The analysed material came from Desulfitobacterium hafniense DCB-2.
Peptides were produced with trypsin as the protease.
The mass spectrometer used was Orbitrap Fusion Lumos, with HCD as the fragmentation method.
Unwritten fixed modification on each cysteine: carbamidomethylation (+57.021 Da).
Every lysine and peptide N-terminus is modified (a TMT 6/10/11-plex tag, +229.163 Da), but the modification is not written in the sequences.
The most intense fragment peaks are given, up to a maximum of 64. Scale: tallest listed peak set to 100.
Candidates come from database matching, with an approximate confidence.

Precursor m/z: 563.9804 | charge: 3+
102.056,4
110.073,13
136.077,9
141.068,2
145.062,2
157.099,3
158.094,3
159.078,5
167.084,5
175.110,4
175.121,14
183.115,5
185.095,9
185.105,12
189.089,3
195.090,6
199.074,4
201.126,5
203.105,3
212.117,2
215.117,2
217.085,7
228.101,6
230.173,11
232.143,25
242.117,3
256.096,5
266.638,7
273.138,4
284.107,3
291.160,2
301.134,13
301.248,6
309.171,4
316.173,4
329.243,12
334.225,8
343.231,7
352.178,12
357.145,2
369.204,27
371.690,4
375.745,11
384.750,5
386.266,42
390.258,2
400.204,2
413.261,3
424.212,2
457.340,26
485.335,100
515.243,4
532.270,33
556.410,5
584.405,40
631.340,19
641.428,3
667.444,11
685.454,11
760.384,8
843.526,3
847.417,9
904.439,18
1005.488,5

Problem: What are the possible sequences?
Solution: VGVVTTGSEVYHGR
Confidence: 99%

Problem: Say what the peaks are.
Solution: 175.12 (y_1), 232.14 (y_2), 369.20 (y_3), 185.11 (y_3^2), 532.27 (y_4), 266.64 (y_4^2), 631.34 (y_5), 316.17 (y_5^2), 760.38 (y_6), 847.42 (y_7), 424.21 (y_7^2), 904.44 (y_8), 1005.49 (y_9), 329.24 (b_1), 386.27 (b_2), 485.34 (b_3), 584.41 (b_4), 685.45 (b_5), 843.53 (b_7), 158.09 (y_1-NH3), 215.12 (y_2-NH3), 352.18 (y_3-NH3), 515.24 (y_4-NH3), 371.69 (y_6-H2O^2), 667.44 (b_5-H2O), 301.25 (a_1), 457.34 (a_3), 556.41 (a_4), 141.07 (internal-TG-H2O), 145.06 (internal-GS), 157.10 (internal-GV), 159.08 (internal-TG), 175.11 (internal-TT-CO), 183.12 (internal-VT-H2O), 185.10 (internal-TT-H2O), 189.09 (internal-SE-CO), 195.09 (internal-HG), 199.07 (internal-SE-H2O), 201.13 (internal-VT), 203.11 (internal-TT), 217.09 (internal-SE), 273.14 (internal-YH-CO), 301.13 (internal-YH), 400.20 (internal-VYH), 102.06 (E immonium), 110.07 (H immonium), 136.08 (Y immonium), 230.17 (tag ion)

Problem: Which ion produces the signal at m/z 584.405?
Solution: The annotation at m/z 584.405 is b_4, which stands for the first 4 residues (VGVV), charge 1+.